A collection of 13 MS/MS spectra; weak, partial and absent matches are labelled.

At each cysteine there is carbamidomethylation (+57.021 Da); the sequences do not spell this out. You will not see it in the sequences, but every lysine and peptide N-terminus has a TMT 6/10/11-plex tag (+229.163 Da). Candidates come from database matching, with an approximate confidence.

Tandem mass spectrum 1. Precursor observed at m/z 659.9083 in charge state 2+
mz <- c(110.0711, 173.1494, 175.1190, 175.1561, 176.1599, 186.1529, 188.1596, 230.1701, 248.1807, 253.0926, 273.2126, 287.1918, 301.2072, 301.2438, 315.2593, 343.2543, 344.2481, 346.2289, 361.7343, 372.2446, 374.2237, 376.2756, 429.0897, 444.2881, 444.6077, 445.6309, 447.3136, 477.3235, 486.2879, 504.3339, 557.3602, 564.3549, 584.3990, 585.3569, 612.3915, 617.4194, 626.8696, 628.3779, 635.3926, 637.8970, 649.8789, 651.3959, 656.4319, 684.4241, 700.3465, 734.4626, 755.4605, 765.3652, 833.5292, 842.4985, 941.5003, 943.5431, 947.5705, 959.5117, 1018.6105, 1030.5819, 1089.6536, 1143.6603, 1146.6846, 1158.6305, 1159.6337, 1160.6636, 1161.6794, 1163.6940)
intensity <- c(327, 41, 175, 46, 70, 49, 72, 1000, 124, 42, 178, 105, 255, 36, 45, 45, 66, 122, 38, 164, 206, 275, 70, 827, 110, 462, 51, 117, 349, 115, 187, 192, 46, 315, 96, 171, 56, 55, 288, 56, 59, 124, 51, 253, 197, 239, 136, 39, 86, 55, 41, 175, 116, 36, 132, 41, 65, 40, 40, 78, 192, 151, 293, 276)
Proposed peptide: AANVVASTK, probability 0.99
Calculated mass: 1317.8022 Da; Intensity explained: 48%; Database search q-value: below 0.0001
Identified fragments: 376.2756 y1, 477.3235 y2, 564.3549 y3, 635.3926 y4, 734.4626 y5, 833.5292 y6, 947.5705 y7, 1018.6105 y8, 301.2072 b1, 372.2446 b2, 486.2879 b3, 585.3569 b4, 684.4241 b5, 755.4605 b6, 842.4985 b7, 943.5431 b8, 273.2126 a1, 344.2481 a2, 557.3602 a4, 656.4319 a5, 651.3959 prec-NH3 2+, 230.1701 cleaved tag

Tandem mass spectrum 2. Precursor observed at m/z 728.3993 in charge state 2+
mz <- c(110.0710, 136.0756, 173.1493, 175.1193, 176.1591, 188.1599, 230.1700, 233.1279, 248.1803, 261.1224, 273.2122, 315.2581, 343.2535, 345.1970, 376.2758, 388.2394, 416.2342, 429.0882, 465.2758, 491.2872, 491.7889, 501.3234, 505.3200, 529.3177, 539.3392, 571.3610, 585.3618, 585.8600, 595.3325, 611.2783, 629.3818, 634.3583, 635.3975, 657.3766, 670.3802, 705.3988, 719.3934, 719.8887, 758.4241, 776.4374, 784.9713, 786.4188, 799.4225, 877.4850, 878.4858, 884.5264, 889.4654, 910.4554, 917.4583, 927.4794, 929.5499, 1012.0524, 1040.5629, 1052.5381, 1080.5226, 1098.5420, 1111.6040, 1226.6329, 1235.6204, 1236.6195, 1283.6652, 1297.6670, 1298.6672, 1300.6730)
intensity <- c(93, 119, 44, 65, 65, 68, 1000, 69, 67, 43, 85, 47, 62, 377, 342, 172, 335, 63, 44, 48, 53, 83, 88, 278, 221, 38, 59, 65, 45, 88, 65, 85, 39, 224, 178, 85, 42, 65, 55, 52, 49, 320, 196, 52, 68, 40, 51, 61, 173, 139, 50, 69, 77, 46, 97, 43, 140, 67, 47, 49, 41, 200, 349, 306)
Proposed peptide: DALQEMYK, probability 0.99
Calculated mass: 1454.7845 Da; Intensity explained: 61%; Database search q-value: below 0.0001
Identified fragments: 376.2758 y1, 539.3392 y2, 670.3802 y3, 799.4225 y4, 927.4794 y5, 1040.5629 y6, 1111.6040 y7, 345.1970 b1, 416.2342 b2, 529.3177 b3, 657.3766 b4, 786.4188 b5, 917.4583 b6, 1080.5226 b7, 910.4554 y5-NH3, 388.2394 a2, 501.3234 a3, 629.3818 a4, 758.4241 a5, 889.4654 a6, 719.3934 prec-H2O 2+, 719.8887 prec-NH3 2+, 136.0756 imm Y, 230.1700 cleaved tag

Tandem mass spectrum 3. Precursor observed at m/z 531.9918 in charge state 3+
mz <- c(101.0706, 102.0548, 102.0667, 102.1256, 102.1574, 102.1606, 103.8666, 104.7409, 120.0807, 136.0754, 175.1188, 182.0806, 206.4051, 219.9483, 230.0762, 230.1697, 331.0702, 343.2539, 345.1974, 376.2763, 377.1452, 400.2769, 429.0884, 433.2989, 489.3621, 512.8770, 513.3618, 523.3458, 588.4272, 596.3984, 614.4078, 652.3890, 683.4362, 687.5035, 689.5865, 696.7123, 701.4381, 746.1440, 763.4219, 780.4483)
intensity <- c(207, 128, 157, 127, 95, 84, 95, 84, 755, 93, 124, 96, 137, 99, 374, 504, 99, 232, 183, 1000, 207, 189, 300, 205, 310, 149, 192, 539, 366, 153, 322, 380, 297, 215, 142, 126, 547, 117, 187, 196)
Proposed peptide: LGITSLQEFK, probability 0.99
Calculated mass: 1592.9543 Da; Intensity explained: 59%; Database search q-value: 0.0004
Identified fragments: 376.2763 y1, 523.3458 y2, 652.3890 y3, 780.4483 y4, 343.2539 b1, 400.2769 b2, 513.3618 b3, 614.4078 b4, 701.4381 b5, 763.4219 y4-NH3, 596.3984 b4-H2O, 683.4362 b5-H2O, 101.0706 imm Q, 102.0548 imm E, 120.0807 imm F, 230.1697 cleaved tag

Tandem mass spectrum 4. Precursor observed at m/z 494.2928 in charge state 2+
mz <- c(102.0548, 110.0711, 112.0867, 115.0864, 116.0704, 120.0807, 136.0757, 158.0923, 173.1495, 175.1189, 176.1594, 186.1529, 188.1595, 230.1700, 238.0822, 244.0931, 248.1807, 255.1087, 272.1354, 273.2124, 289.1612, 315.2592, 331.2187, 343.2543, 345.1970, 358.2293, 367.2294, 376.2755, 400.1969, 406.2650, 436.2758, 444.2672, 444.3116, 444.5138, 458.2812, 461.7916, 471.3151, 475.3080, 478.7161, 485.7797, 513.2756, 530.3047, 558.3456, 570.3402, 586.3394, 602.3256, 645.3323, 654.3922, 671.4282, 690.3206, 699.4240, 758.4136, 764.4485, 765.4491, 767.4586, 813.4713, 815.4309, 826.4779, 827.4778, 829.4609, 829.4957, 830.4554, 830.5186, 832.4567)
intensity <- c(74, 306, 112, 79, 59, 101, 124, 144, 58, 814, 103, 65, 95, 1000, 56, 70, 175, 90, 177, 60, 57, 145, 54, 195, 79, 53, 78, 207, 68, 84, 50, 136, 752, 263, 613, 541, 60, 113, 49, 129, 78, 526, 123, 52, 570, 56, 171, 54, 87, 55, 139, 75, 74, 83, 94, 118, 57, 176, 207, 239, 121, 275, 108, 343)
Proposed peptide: LDGALNR, probability 0.45; else LDGAINR, probability 0.45
Identified fragments for the first candidate: 175.1189 y1, 289.1612 y2, 530.3047 y5, 645.3323 y6, 343.2543 b1, 458.2812 b2, 586.3394 b4, 699.4240 b5, 813.4713 b6, 158.0923 y1-NH3, 272.1354 y2-NH3, 513.2756 y5-NH3, 315.2592 a1, 558.3456 a4, 671.4282 a5, 485.7797 prec-NH3 2+, 244.0931 int(DGA), 112.0867 imm R-NH3, 230.1700 cleaved tag

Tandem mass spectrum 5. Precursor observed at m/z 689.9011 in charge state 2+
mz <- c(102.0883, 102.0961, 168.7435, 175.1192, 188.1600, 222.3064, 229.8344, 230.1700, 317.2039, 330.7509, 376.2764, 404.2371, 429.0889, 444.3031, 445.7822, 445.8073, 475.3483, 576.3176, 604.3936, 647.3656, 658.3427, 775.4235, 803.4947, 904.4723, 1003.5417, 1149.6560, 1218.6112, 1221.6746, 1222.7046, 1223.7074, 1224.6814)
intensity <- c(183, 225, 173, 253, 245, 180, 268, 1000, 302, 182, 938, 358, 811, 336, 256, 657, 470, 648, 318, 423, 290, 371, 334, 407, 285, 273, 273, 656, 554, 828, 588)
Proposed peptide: SSTAAQEVK, probability 0.99
Calculated mass: 1377.7869 Da; Intensity explained: 37%; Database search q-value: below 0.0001
Identified fragments: 376.2764 y1, 475.3483 y2, 604.3936 y3, 803.4947 y5, 317.2039 b1, 404.2371 b2, 576.3176 b4, 647.3656 b5, 775.4235 b6, 904.4723 b7, 1003.5417 b8

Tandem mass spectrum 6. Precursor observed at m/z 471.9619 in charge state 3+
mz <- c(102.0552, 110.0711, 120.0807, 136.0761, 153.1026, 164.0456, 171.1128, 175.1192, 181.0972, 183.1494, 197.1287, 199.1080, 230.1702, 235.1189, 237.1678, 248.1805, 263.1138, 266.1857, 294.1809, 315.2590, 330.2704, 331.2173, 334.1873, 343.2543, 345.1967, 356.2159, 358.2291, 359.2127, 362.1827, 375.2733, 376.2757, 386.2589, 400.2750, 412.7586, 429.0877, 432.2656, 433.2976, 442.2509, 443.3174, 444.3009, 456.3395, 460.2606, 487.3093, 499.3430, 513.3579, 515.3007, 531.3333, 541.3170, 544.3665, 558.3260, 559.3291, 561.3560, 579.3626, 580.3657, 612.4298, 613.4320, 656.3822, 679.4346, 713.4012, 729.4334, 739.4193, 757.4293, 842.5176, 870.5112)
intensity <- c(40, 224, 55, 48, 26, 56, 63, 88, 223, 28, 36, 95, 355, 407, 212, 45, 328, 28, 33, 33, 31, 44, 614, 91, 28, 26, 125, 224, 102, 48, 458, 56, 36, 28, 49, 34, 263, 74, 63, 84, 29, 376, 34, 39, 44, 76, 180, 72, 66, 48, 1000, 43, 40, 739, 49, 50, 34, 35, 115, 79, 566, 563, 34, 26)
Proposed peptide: ETVPTLAPK, probability 0.99
Calculated mass: 1412.8645 Da; Intensity explained: 53%; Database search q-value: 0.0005
Identified fragments: 376.2757 y1, 237.1678 y2 2+, 544.3665 y3, 359.2127 b1, 460.2606 b2, 559.3291 b3, 656.3822 b4, 757.4293 b5, 870.5112 b6, 442.2509 b2-H2O, 541.3170 b3-H2O, 739.4193 b5-H2O, 331.2173 a1, 432.2656 a2, 531.3333 a3, 729.4334 a5, 842.5176 a6, 171.1128 int(PT-CO), 181.0972 int(PT-H2O), 197.1287 int(VP), 199.1080 int(PT), 102.0552 imm E, 230.1702 cleaved tag

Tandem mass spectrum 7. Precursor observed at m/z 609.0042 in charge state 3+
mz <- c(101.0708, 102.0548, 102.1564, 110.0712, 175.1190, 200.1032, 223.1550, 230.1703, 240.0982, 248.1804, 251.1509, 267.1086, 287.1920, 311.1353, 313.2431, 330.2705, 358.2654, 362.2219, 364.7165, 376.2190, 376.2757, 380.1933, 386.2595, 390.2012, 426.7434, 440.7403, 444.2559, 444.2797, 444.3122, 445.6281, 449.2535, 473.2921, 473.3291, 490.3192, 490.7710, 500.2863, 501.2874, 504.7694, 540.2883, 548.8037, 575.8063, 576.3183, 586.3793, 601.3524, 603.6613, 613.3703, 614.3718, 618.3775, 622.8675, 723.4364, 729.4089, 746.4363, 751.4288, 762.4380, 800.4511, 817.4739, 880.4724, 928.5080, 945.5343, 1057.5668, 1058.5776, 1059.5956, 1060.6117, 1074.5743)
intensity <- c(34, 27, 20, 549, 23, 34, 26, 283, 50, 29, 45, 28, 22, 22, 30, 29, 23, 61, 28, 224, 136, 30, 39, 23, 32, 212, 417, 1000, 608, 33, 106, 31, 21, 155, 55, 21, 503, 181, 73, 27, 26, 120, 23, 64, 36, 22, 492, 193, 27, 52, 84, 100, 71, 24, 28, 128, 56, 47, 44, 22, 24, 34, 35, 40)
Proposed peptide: GVDLHEQAQQNK, probability 0.99
Calculated mass: 1823.9896 Da; Intensity explained: 58%; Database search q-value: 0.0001
Identified fragments: 376.2757 y1, 490.3192 y2, 618.3775 y3, 746.4363 y4, 817.4739 y5, 945.5343 y6, 1074.5743 y7, 287.1920 b1, 386.2595 b2, 501.2874 b3, 614.3718 b4, 751.4288 b5, 376.2190 b5 2+, 880.4724 b6, 440.7403 b6 2+, 504.7694 b7 2+, 540.2883 b8 2+, 601.3524 y3-NH3, 729.4089 y4-NH3, 800.4511 y5-NH3, 928.5080 y6-NH3, 358.2654 a2, 473.2921 a3, 586.3793 a4, 723.4364 a5, 200.1032 int(QA), 223.1550 int(LH-CO), 251.1509 int(LH), 267.1086 int(HE), 380.1933 int(LHE), 101.0708 imm Q, 102.0548 imm E, 110.0712 imm H, 230.1703 cleaved tag

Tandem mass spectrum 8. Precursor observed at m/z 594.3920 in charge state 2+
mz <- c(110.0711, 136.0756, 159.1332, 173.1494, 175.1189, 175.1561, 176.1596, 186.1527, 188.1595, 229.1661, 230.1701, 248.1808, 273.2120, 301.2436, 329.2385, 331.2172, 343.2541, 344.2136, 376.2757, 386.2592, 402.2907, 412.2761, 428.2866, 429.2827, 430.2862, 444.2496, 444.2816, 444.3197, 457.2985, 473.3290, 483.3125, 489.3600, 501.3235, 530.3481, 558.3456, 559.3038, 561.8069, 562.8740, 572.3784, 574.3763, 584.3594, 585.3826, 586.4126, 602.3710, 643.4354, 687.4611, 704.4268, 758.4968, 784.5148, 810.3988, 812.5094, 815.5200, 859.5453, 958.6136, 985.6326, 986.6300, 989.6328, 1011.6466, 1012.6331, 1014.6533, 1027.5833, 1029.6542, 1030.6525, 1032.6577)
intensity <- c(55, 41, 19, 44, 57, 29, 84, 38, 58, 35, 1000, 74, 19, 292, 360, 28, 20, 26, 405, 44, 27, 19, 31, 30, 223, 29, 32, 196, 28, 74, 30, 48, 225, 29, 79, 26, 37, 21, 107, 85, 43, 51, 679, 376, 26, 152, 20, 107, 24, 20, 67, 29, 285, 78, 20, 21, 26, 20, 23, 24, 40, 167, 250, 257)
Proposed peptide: VTATPLK, probability 0.99
Calculated mass: 1186.7691 Da; Intensity explained: 66%; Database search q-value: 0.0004
Identified fragments: 376.2757 y1, 489.3600 y2, 586.4126 y3, 687.4611 y4, 758.4968 y5, 859.5453 y6, 329.2385 b1, 430.2862 b2, 501.3235 b3, 602.3710 b4, 812.5094 b6, 412.2761 b2-H2O, 483.3125 b3-H2O, 584.3594 b4-H2O, 301.2436 a1, 402.2907 a2, 473.3290 a3, 574.3763 a4, 784.5148 a6, 585.3826 prec-H2O 2+, 230.1701 cleaved tag

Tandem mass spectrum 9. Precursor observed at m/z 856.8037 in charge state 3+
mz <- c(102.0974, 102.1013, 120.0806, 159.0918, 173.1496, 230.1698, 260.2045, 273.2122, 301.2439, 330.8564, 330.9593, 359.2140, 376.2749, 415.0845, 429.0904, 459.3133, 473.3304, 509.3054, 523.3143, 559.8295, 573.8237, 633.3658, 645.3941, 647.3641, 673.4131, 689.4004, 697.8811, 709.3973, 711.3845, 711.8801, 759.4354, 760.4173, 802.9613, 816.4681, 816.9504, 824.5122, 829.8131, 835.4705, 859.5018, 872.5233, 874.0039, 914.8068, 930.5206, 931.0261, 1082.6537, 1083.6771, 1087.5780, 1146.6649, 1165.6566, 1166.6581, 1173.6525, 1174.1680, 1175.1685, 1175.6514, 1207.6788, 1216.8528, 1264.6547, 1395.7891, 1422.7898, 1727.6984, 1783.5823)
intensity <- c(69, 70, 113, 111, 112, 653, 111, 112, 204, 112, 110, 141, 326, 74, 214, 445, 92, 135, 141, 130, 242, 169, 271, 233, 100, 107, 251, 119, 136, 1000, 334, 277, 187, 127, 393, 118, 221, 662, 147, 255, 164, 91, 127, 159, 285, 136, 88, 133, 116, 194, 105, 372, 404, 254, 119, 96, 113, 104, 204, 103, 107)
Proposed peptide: EATEKEFEPLLNWM[+15.9949]K, probability 0.99
Calculated mass: 2567.3914 Da; Intensity explained: 47%; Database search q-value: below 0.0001
Identified fragments: 376.2749 y1, 523.3143 y2, 709.3973 y3, 1146.6649 y7, 1422.7898 y9, 359.2140 b1, 509.3054 b5 2+, 573.8237 b6 2+, 647.3641 b7 2+, 711.8801 b8 2+, 760.4173 b9 2+, 816.9504 b10 2+, 930.5206 b12 2+, 459.3133 y2-CH4SO, 645.3941 y3-CH4SO, 759.4354 y4-CH4SO, 872.5233 y5-CH4SO, 120.0806 imm F, 159.0918 imm W, 230.1698 cleaved tag, 931.0261 b12 2+ M+1

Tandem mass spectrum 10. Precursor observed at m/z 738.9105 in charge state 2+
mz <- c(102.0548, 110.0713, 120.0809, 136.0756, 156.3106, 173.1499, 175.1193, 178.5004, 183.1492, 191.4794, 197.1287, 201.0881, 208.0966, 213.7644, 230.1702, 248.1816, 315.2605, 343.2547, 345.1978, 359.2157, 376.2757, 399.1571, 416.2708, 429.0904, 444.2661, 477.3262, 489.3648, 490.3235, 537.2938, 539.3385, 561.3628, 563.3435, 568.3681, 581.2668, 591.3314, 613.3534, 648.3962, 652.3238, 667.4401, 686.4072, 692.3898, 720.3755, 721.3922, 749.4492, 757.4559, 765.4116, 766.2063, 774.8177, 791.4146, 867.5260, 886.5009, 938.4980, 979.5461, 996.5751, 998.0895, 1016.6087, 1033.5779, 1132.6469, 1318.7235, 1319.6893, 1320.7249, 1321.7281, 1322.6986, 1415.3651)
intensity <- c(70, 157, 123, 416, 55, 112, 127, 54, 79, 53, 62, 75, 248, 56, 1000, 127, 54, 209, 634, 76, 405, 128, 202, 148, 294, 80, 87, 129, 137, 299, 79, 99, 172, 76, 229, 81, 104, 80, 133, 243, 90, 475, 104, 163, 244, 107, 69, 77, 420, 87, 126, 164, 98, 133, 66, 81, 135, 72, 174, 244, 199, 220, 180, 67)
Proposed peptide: DVFEAFYK, probability 0.99
Calculated mass: 1475.8066 Da; Intensity explained: 50%; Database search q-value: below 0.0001
Identified fragments: 376.2757 y1, 539.3385 y2, 686.4072 y3, 757.4559 y4, 886.5009 y5, 345.1978 b1, 444.2661 b2, 591.3314 b3, 720.3755 b4, 791.4146 b5, 416.2708 a2, 563.3435 a3, 201.0881 int(EA), 102.0548 imm E, 120.0809 imm F, 136.0756 imm Y, 230.1702 cleaved tag

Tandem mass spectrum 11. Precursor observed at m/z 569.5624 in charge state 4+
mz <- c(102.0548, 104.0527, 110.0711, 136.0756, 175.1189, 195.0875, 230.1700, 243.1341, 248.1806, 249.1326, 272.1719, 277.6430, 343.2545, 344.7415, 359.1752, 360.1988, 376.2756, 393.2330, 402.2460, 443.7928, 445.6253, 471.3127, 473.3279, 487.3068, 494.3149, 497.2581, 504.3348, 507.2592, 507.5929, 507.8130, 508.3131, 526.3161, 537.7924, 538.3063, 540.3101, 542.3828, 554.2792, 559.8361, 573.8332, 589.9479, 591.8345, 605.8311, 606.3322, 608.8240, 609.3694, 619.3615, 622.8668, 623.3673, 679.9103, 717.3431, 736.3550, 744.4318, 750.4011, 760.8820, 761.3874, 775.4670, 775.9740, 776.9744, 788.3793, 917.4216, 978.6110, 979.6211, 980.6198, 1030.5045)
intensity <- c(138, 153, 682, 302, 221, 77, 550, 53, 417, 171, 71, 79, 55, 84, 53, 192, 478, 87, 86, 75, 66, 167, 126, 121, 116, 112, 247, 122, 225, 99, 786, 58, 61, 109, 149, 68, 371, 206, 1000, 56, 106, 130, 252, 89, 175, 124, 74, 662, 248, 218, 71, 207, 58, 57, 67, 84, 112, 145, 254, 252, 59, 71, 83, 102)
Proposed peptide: TKPTEMVIEAYGHGQR, probability 0.99
Calculated mass: 2274.2196 Da; Intensity explained: 59%; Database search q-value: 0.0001
Identified fragments: 175.1189 y1, 360.1988 y3, 497.2581 y4, 249.1326 y4 2+, 554.2792 y5, 277.6430 y5 2+, 717.3431 y6, 359.1752 y6 2+, 788.3793 y7, 917.4216 y8, 1030.5045 y9, 344.7415 b2 2+, 443.7928 b4 2+, 508.3131 b5 2+, 573.8332 b6 2+, 623.3673 b7 2+, 679.9103 b8 2+, 744.4318 b9 2+, 195.0875 int(GH), 243.1341 int(IE), 102.0548 imm E, 104.0527 imm M, 110.0711 imm H, 136.0756 imm Y, 230.1700 cleaved tag

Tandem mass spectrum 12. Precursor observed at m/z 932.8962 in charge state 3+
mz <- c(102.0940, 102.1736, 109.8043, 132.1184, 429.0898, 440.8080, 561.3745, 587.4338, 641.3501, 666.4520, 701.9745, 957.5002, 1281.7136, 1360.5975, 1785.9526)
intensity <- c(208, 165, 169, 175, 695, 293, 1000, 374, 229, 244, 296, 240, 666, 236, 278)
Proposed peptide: KPPVLQPLALPPDLSVGQALER, probability 0.90
Calculated mass: 2795.6679 Da; Intensity explained: 46%; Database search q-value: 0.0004
Identified fragments: 641.3501 y12 2+, 587.4338 b1, 440.8080 b4 2+, 561.3745 b6 2+, 666.4520 b8 2+, 701.9745 b9 2+

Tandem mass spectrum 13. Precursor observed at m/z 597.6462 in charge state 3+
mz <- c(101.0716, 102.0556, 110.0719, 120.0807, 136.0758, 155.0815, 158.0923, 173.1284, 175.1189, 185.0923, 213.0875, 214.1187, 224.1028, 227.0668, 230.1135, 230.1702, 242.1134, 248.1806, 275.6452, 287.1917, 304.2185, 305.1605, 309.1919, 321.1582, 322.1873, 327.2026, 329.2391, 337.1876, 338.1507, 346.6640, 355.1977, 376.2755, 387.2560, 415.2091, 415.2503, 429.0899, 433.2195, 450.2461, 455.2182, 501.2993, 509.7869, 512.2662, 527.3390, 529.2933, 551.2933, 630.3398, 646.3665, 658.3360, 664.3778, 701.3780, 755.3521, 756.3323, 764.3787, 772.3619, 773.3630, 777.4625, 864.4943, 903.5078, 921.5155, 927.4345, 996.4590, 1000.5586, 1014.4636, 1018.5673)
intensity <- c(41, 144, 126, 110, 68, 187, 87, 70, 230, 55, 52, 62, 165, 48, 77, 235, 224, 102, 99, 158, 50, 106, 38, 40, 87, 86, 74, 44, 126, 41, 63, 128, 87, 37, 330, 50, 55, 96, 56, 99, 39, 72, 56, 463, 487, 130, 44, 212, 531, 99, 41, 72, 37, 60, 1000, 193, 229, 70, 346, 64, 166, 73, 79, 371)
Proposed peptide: GQNEDPGSLLTQFR, probability 0.99
Calculated mass: 1789.9162 Da; Intensity explained: 82%; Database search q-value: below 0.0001
Identified fragments: 175.1189 y1, 322.1873 y2, 450.2461 y3, 551.2933 y4, 664.3778 y5, 777.4625 y6, 864.4943 y7, 921.5155 y8, 1018.5673 y9, 509.7869 y9 2+, 287.1917 b1, 415.2503 b2, 529.2933 b3, 658.3360 b4, 773.3630 b5, 927.4345 b7, 1014.4636 b8, 158.0923 y1-NH3, 305.1605 y2-NH3, 433.2195 y3-NH3, 646.3665 y5-H2O, 903.5078 y8-H2O, 1000.5586 y9-H2O, 512.2662 b3-NH3, 755.3521 b5-H2O, 756.3323 b5-NH3, 996.4590 b8-H2O, 387.2560 a2, 501.2993 a3, 630.3398 a4, 155.0815 int(PG), 185.0923 int(DP-CO), 213.0875 int(DP), 224.1028 int(PGS-H2O), 230.1135 int(TQ), 242.1134 int(PGS), 355.1977 int(PGSL), 101.0716 imm Q, 102.0556 imm E, 120.0807 imm F, 230.1702 cleaved tag

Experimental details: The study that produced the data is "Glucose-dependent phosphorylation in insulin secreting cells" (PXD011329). Organism(s): Rattus norvegicus. The study asks how glucose stimulation changes protein phosphorylation and kinase activity over time in insulin-secreting rat beta-cells. INS-1E cells were exposed to high glucose (16.7 mM) or kept at low glucose (2.5 mM) for 5, 30 and 60 min. Samples were TMT10plex-multiplexed, so each run holds several conditions, and both phospho-enriched and non-enriched fractions were analysed. Digested with trypsin. The instrument was LTQ Orbitrap Elite.